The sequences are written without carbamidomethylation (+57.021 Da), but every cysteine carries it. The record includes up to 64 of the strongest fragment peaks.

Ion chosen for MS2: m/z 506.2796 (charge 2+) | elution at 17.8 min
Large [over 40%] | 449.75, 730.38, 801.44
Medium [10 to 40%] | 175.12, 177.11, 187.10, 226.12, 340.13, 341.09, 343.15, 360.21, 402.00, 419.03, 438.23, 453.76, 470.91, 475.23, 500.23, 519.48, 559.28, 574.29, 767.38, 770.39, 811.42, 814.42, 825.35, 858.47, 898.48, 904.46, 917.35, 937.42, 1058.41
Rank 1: IPAGVVDGQR - almost certain, 99%
Molecular formula: C43H74N14O14; Calculated mass: 1010.5509 Da; Bonds covered: 7 of 9; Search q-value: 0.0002; Precursor neutral mass: 1010.545 Da; Stretches of unproven order: G4-V5, G8-Q9
Ion assignments:
449.75	y9++
801.44	y8
730.38	y7
574.29	y5
898.48	y9
360.21	y3
475.23	y4
175.12	y1

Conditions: The sample comes from Klebsiella pneumoniae subsp. pneumoniae KP5-1. Shotgun proteomics of clinical Klebsiella pneumoniae isolates, comparing isolates that produce extended-spectrum beta-lactamase (ESBL) with non-producers. Enzymatic digestion was performed using trypsin. Spectra were acquired on TripleTOF 5600.